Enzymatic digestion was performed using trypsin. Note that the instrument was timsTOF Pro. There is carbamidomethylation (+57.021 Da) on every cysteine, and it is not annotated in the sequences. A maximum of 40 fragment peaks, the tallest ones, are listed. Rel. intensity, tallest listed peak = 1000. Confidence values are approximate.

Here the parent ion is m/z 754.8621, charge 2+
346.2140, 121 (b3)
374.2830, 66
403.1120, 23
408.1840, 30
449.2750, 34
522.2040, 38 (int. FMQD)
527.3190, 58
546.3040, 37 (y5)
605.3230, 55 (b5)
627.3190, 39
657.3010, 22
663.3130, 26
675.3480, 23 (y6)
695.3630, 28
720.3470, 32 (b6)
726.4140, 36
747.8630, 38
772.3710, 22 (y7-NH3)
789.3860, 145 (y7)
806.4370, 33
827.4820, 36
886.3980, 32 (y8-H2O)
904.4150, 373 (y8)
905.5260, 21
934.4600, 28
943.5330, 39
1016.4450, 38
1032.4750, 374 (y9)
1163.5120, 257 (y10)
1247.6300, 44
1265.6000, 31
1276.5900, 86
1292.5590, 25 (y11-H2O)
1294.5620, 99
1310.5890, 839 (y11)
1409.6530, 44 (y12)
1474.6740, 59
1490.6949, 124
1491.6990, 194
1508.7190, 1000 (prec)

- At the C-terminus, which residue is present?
  Arginine, R.

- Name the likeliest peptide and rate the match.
  VVFMQDNENSVAR [high, 99%]

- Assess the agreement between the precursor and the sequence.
  We calculate m/z 754.8617, so the error is +0.5 ppm.

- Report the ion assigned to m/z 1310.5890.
  You are looking at y11 at m/z 1310.5890, which corresponds to the last 11 residues (FMQDNENSVAR), charge 1+.